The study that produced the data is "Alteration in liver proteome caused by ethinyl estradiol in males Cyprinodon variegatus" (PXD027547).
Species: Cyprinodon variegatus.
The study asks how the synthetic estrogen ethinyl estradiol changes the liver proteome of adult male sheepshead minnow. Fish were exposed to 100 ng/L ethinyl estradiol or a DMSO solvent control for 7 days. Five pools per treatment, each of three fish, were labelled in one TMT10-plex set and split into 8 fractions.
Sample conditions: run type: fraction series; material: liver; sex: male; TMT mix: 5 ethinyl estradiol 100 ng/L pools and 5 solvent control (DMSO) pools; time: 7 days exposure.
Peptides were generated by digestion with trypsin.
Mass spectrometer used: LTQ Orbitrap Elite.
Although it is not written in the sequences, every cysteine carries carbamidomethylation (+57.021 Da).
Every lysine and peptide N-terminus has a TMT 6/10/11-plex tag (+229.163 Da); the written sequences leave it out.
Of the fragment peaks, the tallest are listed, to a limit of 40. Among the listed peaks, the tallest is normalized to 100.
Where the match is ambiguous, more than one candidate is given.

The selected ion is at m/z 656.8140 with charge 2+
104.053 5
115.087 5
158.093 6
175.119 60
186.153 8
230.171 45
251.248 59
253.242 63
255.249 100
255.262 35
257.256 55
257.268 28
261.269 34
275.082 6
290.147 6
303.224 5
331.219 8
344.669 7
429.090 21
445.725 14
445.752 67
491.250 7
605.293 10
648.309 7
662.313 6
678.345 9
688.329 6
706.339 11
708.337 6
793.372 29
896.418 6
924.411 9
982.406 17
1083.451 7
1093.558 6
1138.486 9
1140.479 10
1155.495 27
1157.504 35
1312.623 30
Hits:
1) TCNTSMVDR | very high
Mods: only the fixed ones; Elemental formula: C48[13C]4H90N15[15N]O19S2; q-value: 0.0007; Protein match: Homogentisate 1,2-dioxygenase (A0A3Q2CKA6); Position in protein: 137-145; Species: Cyprinodon variegatus; Residues whose order the peaks leave open: none
Labelled peaks: 104.05 immonium M, 158.09 y1-NH3, 175.12 y1, 230.17 cleaved tag, 290.15 y2, 303.22 a1, 331.22 b1, 491.25 b2, 605.29 b3, 648.31 p-NH3^2, 678.35 a4, 688.33 b4-H2O, 706.34 b4, 708.34 y6, 793.37 b5, 896.42 a6, 924.41 b6, 982.41 y8, 1312.62 p